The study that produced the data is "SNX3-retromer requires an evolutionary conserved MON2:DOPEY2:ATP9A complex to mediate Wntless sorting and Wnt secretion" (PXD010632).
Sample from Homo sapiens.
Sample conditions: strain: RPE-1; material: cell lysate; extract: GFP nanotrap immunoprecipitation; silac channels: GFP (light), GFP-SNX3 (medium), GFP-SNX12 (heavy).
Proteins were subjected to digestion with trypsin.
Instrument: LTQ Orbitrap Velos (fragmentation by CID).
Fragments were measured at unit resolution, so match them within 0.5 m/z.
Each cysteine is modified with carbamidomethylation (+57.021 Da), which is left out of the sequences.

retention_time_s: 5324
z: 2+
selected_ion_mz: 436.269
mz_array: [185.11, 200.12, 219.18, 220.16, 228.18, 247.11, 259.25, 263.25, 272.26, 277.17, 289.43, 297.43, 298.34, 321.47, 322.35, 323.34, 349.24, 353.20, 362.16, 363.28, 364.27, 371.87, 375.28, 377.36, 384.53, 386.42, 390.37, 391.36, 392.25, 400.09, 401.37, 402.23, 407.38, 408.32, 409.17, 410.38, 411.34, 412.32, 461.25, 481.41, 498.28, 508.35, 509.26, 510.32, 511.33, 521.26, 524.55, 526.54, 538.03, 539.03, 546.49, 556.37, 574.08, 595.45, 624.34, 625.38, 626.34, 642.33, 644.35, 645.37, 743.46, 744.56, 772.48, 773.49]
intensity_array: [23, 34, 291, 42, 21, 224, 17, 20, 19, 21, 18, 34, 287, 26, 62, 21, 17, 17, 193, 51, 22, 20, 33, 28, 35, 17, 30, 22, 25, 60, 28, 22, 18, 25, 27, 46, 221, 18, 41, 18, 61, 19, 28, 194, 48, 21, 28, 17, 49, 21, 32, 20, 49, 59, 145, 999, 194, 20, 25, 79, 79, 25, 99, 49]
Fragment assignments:
m/z 185.11: y1
m/z 298.34: y2
m/z 411.34: y3
m/z 510.32: y4
m/z 625.38: y5
m/z 772.48: y6
m/z 247.11: b2
m/z 362.16: b3
m/z 461.25: b4
m/z 219.18: a2
m/z 363.28: b3 isotope
m/z 412.32: y3 isotope
m/z 511.33: y4 isotope
m/z 626.34: y5 isotope
m/z 773.49: y6 isotope
Likeliest peptide: VFDVIIR[Label:13C(6)15N(4)]
ID confidence: 0.99
Chemical formula: C35[13C]6H68N6[15N]4O10; Calculated mass: 870.5203 Da; Matched intensity: 64%; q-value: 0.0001; Measured neutral mass: 870.523 Da